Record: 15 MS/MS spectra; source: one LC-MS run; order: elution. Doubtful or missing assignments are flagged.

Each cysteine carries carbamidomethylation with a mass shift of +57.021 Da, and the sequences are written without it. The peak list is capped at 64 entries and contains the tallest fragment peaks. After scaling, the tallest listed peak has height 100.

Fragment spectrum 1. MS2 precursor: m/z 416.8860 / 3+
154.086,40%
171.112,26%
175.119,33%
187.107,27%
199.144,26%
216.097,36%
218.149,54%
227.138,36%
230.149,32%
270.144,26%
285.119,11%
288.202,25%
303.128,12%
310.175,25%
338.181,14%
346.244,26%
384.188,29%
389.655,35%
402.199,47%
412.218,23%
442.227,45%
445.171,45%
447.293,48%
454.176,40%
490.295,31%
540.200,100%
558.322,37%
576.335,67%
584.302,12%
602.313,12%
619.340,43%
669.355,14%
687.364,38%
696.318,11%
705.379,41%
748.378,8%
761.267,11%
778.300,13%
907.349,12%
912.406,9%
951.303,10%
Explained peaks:
218.15 → y2+ +AK
346.24 → y3+ +K
447.29 → y4+ +T
576.34 → y5+ +E
705.38 → y6+ +E
558.32 → y5-H2O+
687.36 → y6-H2O+
285.12 → internal-STN-H2O
303.13 → internal-STN
402.20 → internal-STNV
Candidates, best first: {"[Carbamyl]-VSTNVEETKAK": "low"}

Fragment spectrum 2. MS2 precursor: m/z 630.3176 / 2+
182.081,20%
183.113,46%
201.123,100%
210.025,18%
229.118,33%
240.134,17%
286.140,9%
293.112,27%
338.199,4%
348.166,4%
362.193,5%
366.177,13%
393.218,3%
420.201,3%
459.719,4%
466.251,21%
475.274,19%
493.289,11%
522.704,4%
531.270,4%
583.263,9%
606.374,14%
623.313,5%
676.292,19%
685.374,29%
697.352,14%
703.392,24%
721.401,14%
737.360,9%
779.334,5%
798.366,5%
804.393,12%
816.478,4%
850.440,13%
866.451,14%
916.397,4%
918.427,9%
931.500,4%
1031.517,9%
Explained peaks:
182.08 → y1+ +Y
676.29 → y5+
804.39 → y6+ +K
918.43 → y7+ +N
459.72 → y7++
1031.52 → y8+ +L
229.12 → b2+ +EV
721.40 → b6+
293.11 → y2-H2O+
703.39 → b6-H2O+
816.48 → b7-H2O+
931.50 → b8-H2O+
466.25 → b8-H2O++
531.27 → b9-NH3++
201.12 → a2+
366.18 → internal-HID
493.29 → internal-LNKH
Candidates, best first: {"EVLNKHIDEY": "very high"}
Mods: none
Theoretical neutral mass: 1258.6194 Da
Precursor error: +1.0 ppm
Explained intensity: 57%

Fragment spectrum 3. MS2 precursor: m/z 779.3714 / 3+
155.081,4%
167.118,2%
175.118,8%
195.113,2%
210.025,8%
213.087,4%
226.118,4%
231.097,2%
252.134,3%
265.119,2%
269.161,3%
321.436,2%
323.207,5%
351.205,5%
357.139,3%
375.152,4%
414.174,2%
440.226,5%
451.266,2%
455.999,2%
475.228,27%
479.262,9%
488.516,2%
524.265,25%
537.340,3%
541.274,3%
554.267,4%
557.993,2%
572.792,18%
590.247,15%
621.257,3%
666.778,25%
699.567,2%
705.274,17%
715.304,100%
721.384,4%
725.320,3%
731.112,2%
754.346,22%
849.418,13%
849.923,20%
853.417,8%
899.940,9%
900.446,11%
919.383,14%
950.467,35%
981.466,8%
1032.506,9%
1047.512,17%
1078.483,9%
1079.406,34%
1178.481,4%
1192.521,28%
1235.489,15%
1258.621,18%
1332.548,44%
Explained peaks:
175.12 → y1+ +R
754.35 → y7+
853.42 → y8+ +V
950.47 → y9+ +P
1047.51 → y10+ +P
524.27 → y10++
572.79 → y11++ +P
1258.62 → y12+ +N
849.42 → y16++
899.94 → y17++ +T
981.47 → y18++ +Y
375.15 → b4+
1078.48 → b10+
1192.52 → b11+ +N
357.14 → b4-H2O+
621.26 → b6-H2O+
440.23 → internal-PARN[Deamidated]
554.27 → internal-PARN[Deamidated]N
849.92 → y16++ iso1
900.45 → y17++ iso1
Candidates, best first: {"GSETYTPARN[Deamidated]NPPPVSGGSQYR": "moderate", "GSETYTPARNN[Deamidated]PPPVSGGSQYR": "very low"}
From protein: Fibrinogen beta chain (LOC106578170, A0A1S3NAJ7)
Location: 46-67

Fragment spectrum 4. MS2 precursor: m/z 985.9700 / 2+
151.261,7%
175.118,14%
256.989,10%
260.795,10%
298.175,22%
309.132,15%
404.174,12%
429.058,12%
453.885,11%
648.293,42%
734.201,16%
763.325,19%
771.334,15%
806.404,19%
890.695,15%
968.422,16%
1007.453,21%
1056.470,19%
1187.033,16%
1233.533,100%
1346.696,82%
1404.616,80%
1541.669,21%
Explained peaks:
175.12 → y1+ +R
648.29 → y5+
763.33 → y6+ +D
1007.45 → y8+ +MI
1233.53 → y10+ +PE
1404.62 → y12+ +GN
1541.67 → y13+ +H
771.33 → y13++
298.18 → b3-H2O+
309.13 → internal-HGN
Candidates, best first: {"ITTIHGNPEMIDQESER at M+1": "high"}
Mods: none
Theoretical neutral mass: 1968.9211 Da
Explained intensity: 59%

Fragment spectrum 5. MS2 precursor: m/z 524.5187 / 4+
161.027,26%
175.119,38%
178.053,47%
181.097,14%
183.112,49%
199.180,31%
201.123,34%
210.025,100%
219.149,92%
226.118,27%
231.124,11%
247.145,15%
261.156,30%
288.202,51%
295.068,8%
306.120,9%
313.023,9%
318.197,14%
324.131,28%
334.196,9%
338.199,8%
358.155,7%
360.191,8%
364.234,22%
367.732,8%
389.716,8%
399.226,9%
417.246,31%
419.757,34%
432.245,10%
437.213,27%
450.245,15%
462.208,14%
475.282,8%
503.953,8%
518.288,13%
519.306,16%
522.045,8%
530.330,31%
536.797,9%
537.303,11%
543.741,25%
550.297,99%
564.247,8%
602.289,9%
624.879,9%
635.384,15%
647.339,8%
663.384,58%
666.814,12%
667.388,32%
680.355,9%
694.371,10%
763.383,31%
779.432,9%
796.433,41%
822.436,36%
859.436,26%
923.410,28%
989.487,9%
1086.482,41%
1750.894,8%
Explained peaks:
261.16 → y2+ +NK
518.29 → y4+ +KE
1086.48 → y8+
543.74 → y8++
666.81 → y10++ +FV
364.23 → b3+ +ILH
550.30 → b5+ +AD
663.38 → b6+ +I
199.18 → a2+
635.38 → a6+
324.13 → internal-HAD
399.23 → internal-ADIV
437.21 → internal-LHAD
Candidates, best first: {"ILHADIVFVFCM[Oxidation]NKENK at M+1": "high"}
Mods: oxidation on M12
Theoretical neutral mass: 2093.0438 Da
Explained intensity: 28%
From protein: Beta-2-glycoprotein 1 (APOH, C0H7U1)
Location: 292-308

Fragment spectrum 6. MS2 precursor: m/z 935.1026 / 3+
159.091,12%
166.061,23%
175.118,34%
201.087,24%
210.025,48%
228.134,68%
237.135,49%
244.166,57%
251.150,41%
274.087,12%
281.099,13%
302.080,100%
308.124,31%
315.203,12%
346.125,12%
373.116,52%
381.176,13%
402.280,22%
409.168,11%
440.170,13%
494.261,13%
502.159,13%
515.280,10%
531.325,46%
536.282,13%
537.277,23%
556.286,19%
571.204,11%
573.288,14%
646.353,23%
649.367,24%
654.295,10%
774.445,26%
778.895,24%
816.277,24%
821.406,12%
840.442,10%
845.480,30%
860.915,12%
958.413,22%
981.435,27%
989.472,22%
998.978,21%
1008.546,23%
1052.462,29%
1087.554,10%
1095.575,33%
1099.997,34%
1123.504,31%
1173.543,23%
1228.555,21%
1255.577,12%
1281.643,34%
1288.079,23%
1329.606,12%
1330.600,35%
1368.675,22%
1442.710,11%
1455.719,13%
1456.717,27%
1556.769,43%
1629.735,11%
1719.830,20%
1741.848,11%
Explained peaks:
175.12 → y1+ +R
402.28 → y3+ +VK
531.33 → y4+ +E
646.35 → y5+ +D
774.45 → y6+ +K
845.48 → y7+ +A
1008.55 → y8+ +Y
1095.58 → y9+ +S
1281.64 → y10+ +W
1368.68 → y11+ +S
1455.72 → y12+ +S
1556.77 → y13+ +T
778.90 → y13++
1719.83 → y14+ +Y
228.13 → b2+ +VQ
989.47 → y16-H2O++
159.09 → W immonium
1456.72 → y12+ iso1
Candidates, best first: {"VQNDFSDEFYTSSWSYAKDEVKR at M+2": "high", "VQN[Deamidated]DFSDEFYTSSWSYAKDEVKR at M+1": "very low"}
Mods: none
Theoretical neutral mass: 2800.2617 Da
Explained intensity: 33%
From protein: Complement component C7 (CO7, B5X0R1)
Location: 195-217

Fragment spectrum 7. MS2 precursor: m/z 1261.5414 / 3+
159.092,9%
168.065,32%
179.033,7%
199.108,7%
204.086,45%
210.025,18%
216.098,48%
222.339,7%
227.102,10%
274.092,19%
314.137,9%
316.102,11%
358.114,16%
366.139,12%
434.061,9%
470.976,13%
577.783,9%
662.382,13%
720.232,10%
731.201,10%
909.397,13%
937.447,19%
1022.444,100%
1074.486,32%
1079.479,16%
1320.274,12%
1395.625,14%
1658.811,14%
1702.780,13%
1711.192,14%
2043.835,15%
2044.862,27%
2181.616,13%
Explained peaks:
662.38 → y6+
937.45 → y8+ +CD
1074.49 → y9+ +H
909.40 → y15++
1022.44 → y17++ +PE
216.10 → b2+ +SQ
159.09 → W immonium
Candidates, best first: {"SQFPESWMWEDTTLPECPDQDKHCDSTSVIR at M+1": "low"}

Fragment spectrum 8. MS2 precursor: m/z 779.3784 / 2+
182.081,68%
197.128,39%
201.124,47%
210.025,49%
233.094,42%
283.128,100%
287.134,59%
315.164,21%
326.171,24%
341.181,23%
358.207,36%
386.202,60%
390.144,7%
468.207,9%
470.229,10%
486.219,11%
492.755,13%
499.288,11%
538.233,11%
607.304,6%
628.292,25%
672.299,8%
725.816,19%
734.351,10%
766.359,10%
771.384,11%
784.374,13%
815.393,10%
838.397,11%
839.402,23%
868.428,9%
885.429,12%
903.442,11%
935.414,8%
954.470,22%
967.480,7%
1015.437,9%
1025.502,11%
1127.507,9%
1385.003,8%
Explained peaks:
182.08 → y1+ +Y
283.13 → y2+ +T
287.13 → b3+ +ATN
386.20 → b4+ +V
499.29 → b5+ +L
903.44 → b9+
538.23 → y5-H2O+
839.40 → y8-H2O+
885.43 → b9-H2O+
358.21 → a4+
201.12 → internal-LS
233.09 → internal-MT
315.16 → internal-TNV
Candidates, best first: {"ATNVLSDTTVAAMTY": "high"}
Mods: none
Theoretical neutral mass: 1556.7392 Da
Precursor error: +1.9 ppm
Explained intensity: 56%
From protein: Apolipoprotein C-II (LOC106605686, A0A1S3RXS9)
Location: 152-166

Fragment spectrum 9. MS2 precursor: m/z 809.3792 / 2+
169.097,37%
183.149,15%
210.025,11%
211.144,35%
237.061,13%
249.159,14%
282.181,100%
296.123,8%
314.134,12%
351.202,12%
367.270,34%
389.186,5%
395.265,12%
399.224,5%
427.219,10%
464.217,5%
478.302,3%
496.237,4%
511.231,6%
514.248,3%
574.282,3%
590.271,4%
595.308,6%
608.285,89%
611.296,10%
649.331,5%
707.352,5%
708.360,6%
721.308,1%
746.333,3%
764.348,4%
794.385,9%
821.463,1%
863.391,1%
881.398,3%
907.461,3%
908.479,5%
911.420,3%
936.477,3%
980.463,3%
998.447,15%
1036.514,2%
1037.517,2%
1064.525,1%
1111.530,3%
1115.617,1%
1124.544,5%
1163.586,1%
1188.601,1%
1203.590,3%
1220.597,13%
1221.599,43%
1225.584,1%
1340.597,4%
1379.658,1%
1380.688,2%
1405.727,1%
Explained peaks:
649.33 → y5+
764.35 → y6+ +D
911.42 → y7+ +F
998.45 → y8+ +S
1111.53 → y9+ +I
1225.58 → y10+ +N
1340.60 → y11+ +D
389.19 → y3-H2O+
746.33 → y6-H2O+
249.16 → a2+
Candidates, best first: {"LYDNISFDLEEMK at M+1": "high"}
Mods: none
Theoretical neutral mass: 1615.7440 Da
Explained intensity: 9%
From protein: Beta-Ala-His dipeptidase (CNDP1, B5X118)
Location: 273-285

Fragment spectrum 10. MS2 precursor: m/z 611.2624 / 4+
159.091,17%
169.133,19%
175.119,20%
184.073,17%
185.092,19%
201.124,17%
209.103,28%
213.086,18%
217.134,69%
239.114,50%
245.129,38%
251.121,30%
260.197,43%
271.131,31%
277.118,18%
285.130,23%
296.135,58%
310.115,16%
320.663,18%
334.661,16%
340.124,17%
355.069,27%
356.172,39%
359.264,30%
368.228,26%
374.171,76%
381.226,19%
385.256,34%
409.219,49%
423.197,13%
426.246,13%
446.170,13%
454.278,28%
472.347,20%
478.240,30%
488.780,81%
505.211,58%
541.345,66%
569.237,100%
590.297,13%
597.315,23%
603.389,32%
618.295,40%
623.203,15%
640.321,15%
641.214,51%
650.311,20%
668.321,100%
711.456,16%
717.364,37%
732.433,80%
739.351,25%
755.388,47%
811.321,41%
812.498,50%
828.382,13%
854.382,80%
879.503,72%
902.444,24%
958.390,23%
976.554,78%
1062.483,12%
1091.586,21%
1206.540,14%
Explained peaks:
260.20 → y2+ +IK
454.28 → y4+ +GH
755.39 → y6+ +WN[Deamidated]
902.44 → y7+ +F
1062.48 → y8+ +C
1206.54 → y10+ +GS
340.12 → b3+ +SDH
641.21 → b6+ +ADD
811.32 → b8+ +IG
958.39 → b9+ +F
623.20 → b6-H2O+
159.09 → W immonium
Candidates, best first: {"SDHADDIGFMFGSCFWN[Deamidated]GHIK": "high"}
Mods: deamidation on N17
Theoretical neutral mass: 2441.0205 Da
Precursor error: -0.0 ppm
Explained intensity: 15%

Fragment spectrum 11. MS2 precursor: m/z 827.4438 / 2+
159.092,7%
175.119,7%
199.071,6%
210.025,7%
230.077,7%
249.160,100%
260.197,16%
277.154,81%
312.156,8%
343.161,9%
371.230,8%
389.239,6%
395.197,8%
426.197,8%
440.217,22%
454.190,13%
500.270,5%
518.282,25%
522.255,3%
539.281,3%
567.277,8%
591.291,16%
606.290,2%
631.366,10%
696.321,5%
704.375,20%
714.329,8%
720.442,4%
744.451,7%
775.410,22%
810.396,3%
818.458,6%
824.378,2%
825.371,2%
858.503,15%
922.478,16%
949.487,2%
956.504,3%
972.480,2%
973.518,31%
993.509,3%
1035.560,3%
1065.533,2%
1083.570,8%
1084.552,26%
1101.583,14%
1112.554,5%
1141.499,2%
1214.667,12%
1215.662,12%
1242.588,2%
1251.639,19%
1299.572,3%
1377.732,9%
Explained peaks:
260.20 → y2+ +IK
389.24 → y3+ +E
518.28 → y4+ +E
631.37 → y5+ +I
744.45 → y6+ +L
973.52 → y8+ +N[Deamidated]N
1101.58 → y9+ +Q
1214.67 → y10+ +L
1377.73 → y11+ +Y
277.15 → b2+ +YL
440.22 → b3+ +Y
371.23 → y3-H2O+
500.27 → y4-H2O+
1083.57 → y9-H2O+
1084.55 → y9-NH3+
249.16 → a2+
230.08 → internal-N[Deamidated]N
343.16 → internal-N[Deamidated]NL
1215.66 → y10+ iso1
Candidates, best first: {"YLYLQN[Deamidated]NLIEEIK": "high", "YLYLQNN[Deamidated]LIEEIK": "very low"}
Mods: deamidation on N6
Theoretical neutral mass: 1652.8661 Da
Precursor error: +4.2 ppm
Explained intensity: 62%

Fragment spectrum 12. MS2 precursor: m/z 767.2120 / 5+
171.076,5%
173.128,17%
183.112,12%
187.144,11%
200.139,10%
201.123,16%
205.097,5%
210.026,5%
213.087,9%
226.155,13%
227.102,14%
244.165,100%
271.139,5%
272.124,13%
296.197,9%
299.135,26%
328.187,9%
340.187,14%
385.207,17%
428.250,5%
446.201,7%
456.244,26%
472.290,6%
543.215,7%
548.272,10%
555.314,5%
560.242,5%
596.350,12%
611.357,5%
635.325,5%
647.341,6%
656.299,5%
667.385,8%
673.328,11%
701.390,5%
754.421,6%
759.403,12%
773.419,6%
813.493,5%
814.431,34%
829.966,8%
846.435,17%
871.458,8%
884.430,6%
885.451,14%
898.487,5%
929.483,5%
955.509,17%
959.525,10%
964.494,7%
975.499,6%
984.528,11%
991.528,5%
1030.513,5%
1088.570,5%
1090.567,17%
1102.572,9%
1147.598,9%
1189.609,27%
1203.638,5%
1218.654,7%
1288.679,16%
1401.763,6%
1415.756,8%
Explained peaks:
244.17 → y2+ +PK
456.24 → y4+ +PD
555.31 → y5+ +V
759.40 → y7+ +GF
846.44 → y8+ +S
959.53 → y9+ +L
1090.57 → y10+ +M
1218.65 → y11+ +K
773.42 → y14++ +VDL
829.97 → y15++ +I
201.12 → b2+ +VT
428.25 → b4+ +LN
964.49 → b17++
871.46 → b23+++
226.16 → y2-H2O+
183.11 → b2-H2O+
296.20 → b3-H2O+
1030.51 → b9-NH3+
173.13 → a2+
205.10 → internal-GF
213.09 → internal-PD
328.19 → internal-IVD
Candidates, best first: {"VTLNLQSQYHGKELTTNMIIVDLKMLSGFVPDPK at M+2": "high"}
Mods: none
Theoretical neutral mass: 3829.0158 Da
Explained intensity: 44%
From protein: Alpha-2-macroglobulin (LOC106580921, A0A1S3NRT6)
Location: 1353-1386

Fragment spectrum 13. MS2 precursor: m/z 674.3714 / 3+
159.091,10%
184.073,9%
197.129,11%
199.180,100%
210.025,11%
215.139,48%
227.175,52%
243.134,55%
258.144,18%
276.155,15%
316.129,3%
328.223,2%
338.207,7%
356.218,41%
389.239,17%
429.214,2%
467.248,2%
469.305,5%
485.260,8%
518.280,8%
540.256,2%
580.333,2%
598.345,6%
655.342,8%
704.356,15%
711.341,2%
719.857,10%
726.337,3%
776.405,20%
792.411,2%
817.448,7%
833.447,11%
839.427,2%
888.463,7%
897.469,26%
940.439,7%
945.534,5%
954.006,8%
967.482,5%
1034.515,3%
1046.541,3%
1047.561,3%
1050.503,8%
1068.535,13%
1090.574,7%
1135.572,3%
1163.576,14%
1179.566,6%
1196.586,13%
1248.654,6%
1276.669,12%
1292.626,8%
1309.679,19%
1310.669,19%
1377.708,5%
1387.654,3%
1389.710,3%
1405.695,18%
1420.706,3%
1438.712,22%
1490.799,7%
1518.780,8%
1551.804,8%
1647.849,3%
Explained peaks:
954.01 → y16++
243.13 → b2+ +IE
356.22 → b3+ +I
485.26 → b4+ +E
598.35 → b5+ +I
1050.50 → y9-NH3+
1647.85 → y14-NH3+
338.21 → b3-H2O+
467.25 → b4-H2O+
580.33 → b5-H2O+
215.14 → a2+
328.22 → a3+
Candidates, best first: {"IEIEIKINHEGEVNRAR at M+1": "moderate", "IEIEIIKNHEGEVNRAR at M+1": "very low"}

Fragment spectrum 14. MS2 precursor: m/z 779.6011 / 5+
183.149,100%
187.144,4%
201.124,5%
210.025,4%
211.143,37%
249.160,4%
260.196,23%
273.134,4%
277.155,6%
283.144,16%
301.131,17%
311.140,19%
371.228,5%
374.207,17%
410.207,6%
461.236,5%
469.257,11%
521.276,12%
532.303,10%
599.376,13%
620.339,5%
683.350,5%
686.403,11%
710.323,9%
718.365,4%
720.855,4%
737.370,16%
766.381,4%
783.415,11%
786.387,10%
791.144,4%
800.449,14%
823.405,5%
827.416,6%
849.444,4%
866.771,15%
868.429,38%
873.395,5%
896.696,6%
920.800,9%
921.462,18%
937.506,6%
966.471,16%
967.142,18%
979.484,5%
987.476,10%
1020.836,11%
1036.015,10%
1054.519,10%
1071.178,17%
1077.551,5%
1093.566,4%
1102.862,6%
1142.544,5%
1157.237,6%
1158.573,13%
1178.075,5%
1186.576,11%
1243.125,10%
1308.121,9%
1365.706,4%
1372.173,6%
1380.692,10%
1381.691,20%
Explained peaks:
260.20 → y2+ +LK
599.38 → y5+ +PLE
686.40 → y6+ +S
800.45 → y7+ +N
937.51 → y8+ +H
469.26 → y8++
1365.71 → y12+
683.35 → y12++
718.37 → y18+++
1178.08 → y20++ +TT
1380.69 → y23++ +YLE
920.80 → y23+++
966.47 → y24+++ +H
1020.84 → y25+++ +Y
1102.86 → y27+++ +FV
1157.24 → y28+++ +Y
371.23 → y3-H2O+
783.42 → y7-NH3+
1372.17 → y23-NH3++
374.21 → internal-PIY
410.21 → internal-YFV
521.28 → internal-PIYF
620.34 → internal-PIYFV
Candidates, best first: {"VLPIYFVYHYLETTSRWNIMGLEEHNSPLELK at M+2": "high"}
Mods: none
Theoretical neutral mass: 3890.9706 Da
Explained intensity: 29%
From protein: Complement C5 isoform X1 (c5, A0A1S3PRG9)
Location: 1030-1061

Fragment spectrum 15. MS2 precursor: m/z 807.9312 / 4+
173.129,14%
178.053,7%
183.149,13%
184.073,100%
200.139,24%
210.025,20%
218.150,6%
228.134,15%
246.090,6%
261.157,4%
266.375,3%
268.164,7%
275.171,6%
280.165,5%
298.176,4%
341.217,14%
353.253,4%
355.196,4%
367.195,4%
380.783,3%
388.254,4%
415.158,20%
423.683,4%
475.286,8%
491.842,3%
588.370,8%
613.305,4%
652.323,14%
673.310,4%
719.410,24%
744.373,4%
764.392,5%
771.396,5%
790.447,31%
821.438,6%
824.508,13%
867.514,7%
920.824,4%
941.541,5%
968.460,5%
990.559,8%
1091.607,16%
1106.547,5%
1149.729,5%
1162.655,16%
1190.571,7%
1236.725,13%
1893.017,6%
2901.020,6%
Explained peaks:
218.15 → y2+ +AK
275.17 → y3+ +G
388.25 → y4+ +L
475.29 → y5+ +S
588.37 → y6+ +L
719.41 → y7+ +M
790.45 → y8+ +A
990.56 → y10+ +SL
1091.61 → y11+ +T
1162.66 → y12+ +A
652.32 → b12++
200.14 → y2-H2O+
173.13 → a2+
268.16 → internal-PLG
280.17 → internal-SPL-H2O
298.18 → internal-SPL
355.20 → internal-SPLG
Candidates, best first: {"SLSKANTENMNIFFSPLGIATSLAMLSLGAK at M+2": "high"}
Mods: none
Theoretical neutral mass: 3225.6778 Da
Explained intensity: 38%
From protein: Alpha-1-antitrypsin homolog (LOC106608112, A0A1S3SAE4)
Location: 73-103

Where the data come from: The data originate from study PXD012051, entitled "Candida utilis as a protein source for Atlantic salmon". The biological material was derived from Salmo salar. Experimental condition: material: blood plasma. Enzyme: trypsin. Instrument | Q Exactive.